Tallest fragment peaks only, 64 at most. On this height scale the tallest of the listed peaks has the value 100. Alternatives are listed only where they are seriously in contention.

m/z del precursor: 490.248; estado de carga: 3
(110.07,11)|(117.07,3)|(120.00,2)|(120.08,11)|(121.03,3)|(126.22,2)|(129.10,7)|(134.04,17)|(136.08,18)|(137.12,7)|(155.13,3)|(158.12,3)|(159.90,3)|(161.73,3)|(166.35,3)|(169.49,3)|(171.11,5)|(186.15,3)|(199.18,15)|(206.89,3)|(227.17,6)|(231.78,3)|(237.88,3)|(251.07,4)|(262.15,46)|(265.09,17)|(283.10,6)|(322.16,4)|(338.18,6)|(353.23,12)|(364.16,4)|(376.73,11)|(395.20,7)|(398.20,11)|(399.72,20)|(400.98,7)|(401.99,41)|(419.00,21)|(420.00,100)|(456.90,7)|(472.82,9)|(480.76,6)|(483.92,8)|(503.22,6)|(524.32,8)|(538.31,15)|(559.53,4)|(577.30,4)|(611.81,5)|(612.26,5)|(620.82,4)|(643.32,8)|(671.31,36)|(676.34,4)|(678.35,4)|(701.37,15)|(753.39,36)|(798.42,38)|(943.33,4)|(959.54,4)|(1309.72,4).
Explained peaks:
mz,ion
155.13,y1
353.23,y3
538.31,y5
701.37,y6
798.42,y7
399.72,y7^2
395.20,b4
671.31,b6
137.12,y1-18
643.32,a6
338.18,GNR[Label:13C(6)15N(4)] internal
120.08,imm. F
136.08,imm. Y
Assignment: GGNR[Label:13C(6)15N(4)]FEPYANPTK[Label:13C(6)15N(2)]
Match confidence: near certain
Chemical formula: C52[13C]12H95N13[15N]6O20
Share of listed intensity explained: 29%
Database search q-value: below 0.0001

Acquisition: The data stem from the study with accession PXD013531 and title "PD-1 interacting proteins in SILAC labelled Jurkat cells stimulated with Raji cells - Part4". This sample is of Homo sapiens origin. Experimental condition: strain: Jurkat T cells with heavy-labelled Raji B cells; material: PD-1-OST affinity-purified complexes from cell lysate; extract: Strep-Tactin affinity purification. Digestion protease: trypsin. The spectra were recorded on Orbitrap Fusion Lumos. Multiply charged fragments may be listed at their singly charged m/z, since the data were charge-deconvoluted.